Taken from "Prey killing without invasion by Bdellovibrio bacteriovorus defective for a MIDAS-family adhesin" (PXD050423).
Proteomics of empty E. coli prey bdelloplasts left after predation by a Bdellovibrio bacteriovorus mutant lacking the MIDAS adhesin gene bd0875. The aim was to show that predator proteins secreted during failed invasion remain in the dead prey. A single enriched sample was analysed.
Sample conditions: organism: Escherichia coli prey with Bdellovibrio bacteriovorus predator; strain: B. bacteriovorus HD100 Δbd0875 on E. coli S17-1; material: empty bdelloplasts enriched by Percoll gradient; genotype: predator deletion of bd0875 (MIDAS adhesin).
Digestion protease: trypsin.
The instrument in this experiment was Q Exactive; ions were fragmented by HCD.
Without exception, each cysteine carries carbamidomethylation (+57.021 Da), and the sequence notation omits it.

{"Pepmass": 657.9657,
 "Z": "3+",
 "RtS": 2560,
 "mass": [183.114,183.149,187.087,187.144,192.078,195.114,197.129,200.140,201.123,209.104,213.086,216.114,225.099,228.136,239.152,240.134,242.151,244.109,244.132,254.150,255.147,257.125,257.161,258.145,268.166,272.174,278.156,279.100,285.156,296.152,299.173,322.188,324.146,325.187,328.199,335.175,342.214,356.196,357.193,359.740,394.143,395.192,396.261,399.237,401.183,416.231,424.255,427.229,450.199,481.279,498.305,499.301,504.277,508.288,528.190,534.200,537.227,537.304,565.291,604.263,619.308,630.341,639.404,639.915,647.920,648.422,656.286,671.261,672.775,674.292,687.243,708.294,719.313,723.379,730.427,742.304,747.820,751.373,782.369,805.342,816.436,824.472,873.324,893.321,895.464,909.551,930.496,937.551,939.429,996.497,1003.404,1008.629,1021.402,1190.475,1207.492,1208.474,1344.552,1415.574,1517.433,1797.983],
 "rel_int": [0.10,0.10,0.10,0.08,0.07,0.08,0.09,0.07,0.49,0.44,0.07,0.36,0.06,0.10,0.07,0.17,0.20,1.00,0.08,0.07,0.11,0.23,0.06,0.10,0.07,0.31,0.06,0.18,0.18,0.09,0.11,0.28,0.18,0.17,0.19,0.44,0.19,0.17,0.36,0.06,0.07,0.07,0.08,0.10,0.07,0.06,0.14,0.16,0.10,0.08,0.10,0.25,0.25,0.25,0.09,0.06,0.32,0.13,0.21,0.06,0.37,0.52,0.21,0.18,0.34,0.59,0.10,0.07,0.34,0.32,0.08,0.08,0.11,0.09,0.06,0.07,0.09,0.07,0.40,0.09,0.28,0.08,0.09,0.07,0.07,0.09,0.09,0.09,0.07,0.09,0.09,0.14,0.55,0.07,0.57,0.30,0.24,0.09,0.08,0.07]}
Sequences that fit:
1) TVGWIAHWSEMHSDGMK	almost certain, 99%
Share of listed intensity explained: 29% | Backbone bonds with an ion: 12 of 16 | Observed mass: 1970.875 Da | Order not shown by the fragments: T1-V2, W4-I5, S9-E10, M16-K17
Annotation:
b2-H2O+: 183.114
b2+: 201.123
b3-H2O+: 240.134
b3+: 258.145
y2+: 278.156
int. IAH: 322.188
y3+: 335.175
int. GWI: 357.193
y4+: 450.199
int. WSEM: 534.200
y5+: 537.227
y6-H2O+: 656.286
y11++: 672.775
y6+: 674.292
y12++: 708.294
y7+: 805.342
y9-H2O+: 1003.404
y9+: 1021.402
y10-NH3+: 1190.475
y10+: 1207.492
y11+: 1344.552
y12+: 1415.574